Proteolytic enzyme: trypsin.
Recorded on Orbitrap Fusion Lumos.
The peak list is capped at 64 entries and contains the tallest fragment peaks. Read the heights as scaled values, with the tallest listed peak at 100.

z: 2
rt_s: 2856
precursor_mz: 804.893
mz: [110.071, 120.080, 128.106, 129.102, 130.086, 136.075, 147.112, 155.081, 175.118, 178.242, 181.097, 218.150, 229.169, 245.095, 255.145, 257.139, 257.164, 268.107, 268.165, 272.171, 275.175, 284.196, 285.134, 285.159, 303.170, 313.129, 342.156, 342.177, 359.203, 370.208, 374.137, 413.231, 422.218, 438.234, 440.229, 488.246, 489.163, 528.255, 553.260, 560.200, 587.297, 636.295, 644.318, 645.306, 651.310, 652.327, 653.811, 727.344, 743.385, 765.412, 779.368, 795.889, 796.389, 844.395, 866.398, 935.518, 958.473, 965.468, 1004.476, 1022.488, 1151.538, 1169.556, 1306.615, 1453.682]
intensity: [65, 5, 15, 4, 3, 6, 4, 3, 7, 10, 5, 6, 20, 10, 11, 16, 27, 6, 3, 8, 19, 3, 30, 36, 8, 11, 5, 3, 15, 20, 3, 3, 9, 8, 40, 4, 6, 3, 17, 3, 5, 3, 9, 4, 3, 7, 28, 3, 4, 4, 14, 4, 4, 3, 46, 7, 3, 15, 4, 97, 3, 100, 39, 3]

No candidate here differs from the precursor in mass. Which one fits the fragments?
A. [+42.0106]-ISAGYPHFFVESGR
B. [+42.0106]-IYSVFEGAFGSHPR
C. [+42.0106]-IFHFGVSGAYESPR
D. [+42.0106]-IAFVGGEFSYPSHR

C

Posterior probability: 85%
Matched peaks: {"1169.556": "y11", "1022.488": "y10", "110.071": "imm. H", "866.398": "y8", "440.229": "b3", "1306.615": "y12", "285.159": "b2-H2O", "285.134": "internal-FH", "653.811": "y12++", "275.175": "a2", "257.139": "internal-FH-CO", "359.203": "y3", "128.106": "a1", "965.468": "y9", "779.368": "y7", "255.145": "y2-NH3", "644.318": "b5", "422.218": "b3-H2O", "272.171": "y2", "303.170": "b2", "175.118": "y1", "136.075": "imm. Y", "587.297": "b4", "120.080": "imm. F", "342.156": "internal-HFG", "488.246": "y4", "1004.476": "y10-H2O", "796.389": "p-H2O++ 13C", "743.385": "b6", "795.889": "p-H2O++", "651.310": "y5", "1151.538": "y11-H2O", "958.473": "b9", "1453.682": "y13", "727.344": "y13++", "342.177": "y3-NH3"}